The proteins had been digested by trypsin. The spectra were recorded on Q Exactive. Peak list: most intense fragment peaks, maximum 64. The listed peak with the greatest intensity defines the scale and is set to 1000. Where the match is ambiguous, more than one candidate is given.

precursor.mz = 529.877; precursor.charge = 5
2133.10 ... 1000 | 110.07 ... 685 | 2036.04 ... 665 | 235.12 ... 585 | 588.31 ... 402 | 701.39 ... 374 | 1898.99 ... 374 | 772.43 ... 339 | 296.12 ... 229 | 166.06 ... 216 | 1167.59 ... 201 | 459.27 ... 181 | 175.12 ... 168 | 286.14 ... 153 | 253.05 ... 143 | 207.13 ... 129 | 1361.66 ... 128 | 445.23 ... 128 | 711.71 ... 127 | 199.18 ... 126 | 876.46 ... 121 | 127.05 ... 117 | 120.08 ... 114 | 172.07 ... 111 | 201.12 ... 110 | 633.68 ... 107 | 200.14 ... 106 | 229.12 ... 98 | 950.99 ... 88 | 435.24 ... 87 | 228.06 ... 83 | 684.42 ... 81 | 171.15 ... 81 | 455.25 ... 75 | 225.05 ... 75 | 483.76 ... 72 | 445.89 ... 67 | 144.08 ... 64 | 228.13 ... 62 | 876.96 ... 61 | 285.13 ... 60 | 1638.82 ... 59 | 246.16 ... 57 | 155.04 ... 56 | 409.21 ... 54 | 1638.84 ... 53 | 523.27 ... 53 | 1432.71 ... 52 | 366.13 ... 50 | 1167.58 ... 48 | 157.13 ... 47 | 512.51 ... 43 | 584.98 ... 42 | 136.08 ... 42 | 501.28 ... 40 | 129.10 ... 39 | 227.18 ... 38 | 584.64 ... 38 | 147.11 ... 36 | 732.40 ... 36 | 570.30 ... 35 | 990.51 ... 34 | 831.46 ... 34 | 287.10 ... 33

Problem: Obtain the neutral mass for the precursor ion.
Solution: By the relation M = (m/z − 1.00728) × 5, M is 2644.349 Da.

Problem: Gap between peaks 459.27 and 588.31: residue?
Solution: Between the peaks lies a gap of 129.04, matching glutamate (E), for which the residue mass is 129.04.

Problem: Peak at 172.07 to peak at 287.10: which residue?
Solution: Subtraction gives 115.03, which matches the residue mass of aspartate (D) (115.03).

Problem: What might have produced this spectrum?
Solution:
1. NGDLLPHFITVRN[+0.9840]GNSHAIENVAR (very likely, 90%)

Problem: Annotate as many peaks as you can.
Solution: [(110.07, "H immonium"), (120.08, "F immonium"), (144.08, "a2"), (155.04, "b2-NH3"), (172.07, "b2"), (175.12, "y1"), (199.18, "int. LL-CO"), (201.12, "int. TV"), (207.13, "int. PH-CO"), (227.18, "int. LL"), (229.12, "int. DL"), (235.12, "int. PH"), (246.16, "y2"), (285.13, "int. HF"), (286.14, "int. GDL"), (287.10, "b3"), (455.25, "y8++"), (459.27, "y4"), (570.30, "y5-H2O"), (584.64, "y16+++"), (588.31, "y5"), (701.39, "y6"), (711.71, "y19+++"), (772.43, "y7"), (876.46, "y16++"), (990.51, "b9-NH3"), (1167.59, "y11"), (1638.84, "y15"), (1898.99, "y17"), (2036.04, "y18"), (2133.10, "y19")]